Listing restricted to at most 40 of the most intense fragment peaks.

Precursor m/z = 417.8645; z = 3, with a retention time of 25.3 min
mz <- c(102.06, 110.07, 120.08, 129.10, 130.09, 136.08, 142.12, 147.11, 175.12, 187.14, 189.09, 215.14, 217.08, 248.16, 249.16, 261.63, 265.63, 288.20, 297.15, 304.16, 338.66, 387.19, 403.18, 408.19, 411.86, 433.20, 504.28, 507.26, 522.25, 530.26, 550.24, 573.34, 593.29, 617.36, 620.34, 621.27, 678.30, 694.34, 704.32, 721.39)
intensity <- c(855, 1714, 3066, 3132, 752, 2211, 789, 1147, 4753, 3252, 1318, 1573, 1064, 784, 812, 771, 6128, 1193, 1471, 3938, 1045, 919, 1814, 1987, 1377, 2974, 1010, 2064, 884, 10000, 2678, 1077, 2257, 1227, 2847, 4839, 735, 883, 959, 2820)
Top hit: MRDFATPEER
Certainty: 99%
Calculated monoisotopic mass: 1250.5714 Da; Error: +0.2 ppm; Intensity explained: 55%; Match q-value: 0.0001; From protein: DnaK family protein (TGGT1_219310, S7V1R0); Species: Toxoplasma gondii; Residues whose order the peaks leave open: M1-D3
Labelled peaks:
m/z 102.06: Imm-E
m/z 120.08: Imm-F
m/z 175.12: y1
m/z 265.63: y4 2+
m/z 304.16: y2
m/z 403.18: b3
m/z 411.86: precursor-H2O 3+
m/z 433.20: y3
m/z 522.25: a4
m/z 530.26: y4
m/z 550.24: b4
m/z 593.29: a5
m/z 621.27: b5
m/z 704.32: b6-H2O
Looks chimeric with: ITIVC[+57.0215]TK, 2+, precursor 417.74. Ions: y1 147.11, b2 215.14, y2 248.16, y3 408.19, y4 507.26, y5 620.34, y6 721.39

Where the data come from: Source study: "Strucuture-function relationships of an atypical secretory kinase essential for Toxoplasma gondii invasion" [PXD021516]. The sample is from Toxoplasma gondii GT1. Proteins were proteolysed with trypsin. For these measurements the instrument was Q Exactive Plus.